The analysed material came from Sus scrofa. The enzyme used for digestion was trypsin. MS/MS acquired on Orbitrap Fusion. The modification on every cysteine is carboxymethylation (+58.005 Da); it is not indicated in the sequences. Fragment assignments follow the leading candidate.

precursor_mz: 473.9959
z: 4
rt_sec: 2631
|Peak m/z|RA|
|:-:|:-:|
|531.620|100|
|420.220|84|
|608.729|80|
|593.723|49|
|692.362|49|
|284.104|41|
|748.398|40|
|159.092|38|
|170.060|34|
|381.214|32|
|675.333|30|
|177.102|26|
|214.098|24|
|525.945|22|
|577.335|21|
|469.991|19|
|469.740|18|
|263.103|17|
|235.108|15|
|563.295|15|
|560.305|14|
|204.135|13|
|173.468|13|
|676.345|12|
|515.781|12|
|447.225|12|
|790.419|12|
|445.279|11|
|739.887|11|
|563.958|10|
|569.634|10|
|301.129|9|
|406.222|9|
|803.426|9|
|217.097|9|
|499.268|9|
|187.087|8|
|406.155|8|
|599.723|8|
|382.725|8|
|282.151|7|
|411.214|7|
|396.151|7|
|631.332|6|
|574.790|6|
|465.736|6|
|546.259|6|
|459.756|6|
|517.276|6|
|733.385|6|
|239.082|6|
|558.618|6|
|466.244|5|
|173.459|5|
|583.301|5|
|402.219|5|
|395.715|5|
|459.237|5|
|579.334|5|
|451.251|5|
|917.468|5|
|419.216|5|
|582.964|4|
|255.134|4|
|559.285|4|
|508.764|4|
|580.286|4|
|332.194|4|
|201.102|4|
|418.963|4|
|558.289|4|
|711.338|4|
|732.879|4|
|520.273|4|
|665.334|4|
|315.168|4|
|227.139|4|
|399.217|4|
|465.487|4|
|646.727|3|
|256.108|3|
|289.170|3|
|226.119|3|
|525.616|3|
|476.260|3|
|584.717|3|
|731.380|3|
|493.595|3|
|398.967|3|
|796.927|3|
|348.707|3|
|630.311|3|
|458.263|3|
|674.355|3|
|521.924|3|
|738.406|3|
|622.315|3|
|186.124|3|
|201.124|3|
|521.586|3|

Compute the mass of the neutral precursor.
From (m/z − 1.00728) × 4 we get 1891.954 Da.

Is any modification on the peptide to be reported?
Nope.

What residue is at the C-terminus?
K (lysine).

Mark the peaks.
immonium W	159.092
y2-18	186.124
y2	204.135
b2-17	284.104
b2	301.129
y3-17	315.168
y3	332.194
y14(4+)	398.967
y14(4+) 13C	399.217
y7(2+)	402.219
y4	445.279
y8(2+)	459.237
int PRPD	466.244
parent-17(4+)	469.740
parent-17(4+) 13C	469.991
y13(3+)	499.268
y9(2+)	515.781
y14(3+)	531.620
y5	560.305
int PPRPD	563.295
b14(3+)	563.958
y15(3+)	569.634
b15(3+)	582.964
b15(3+) 13C	583.301
y6	675.333
y13-17(2+)	739.887
b6	748.398
y14(2+)	796.927
y7	803.426
y8	917.468

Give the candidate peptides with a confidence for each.
WNPPRPDINKDDLQGK
Reliability: very high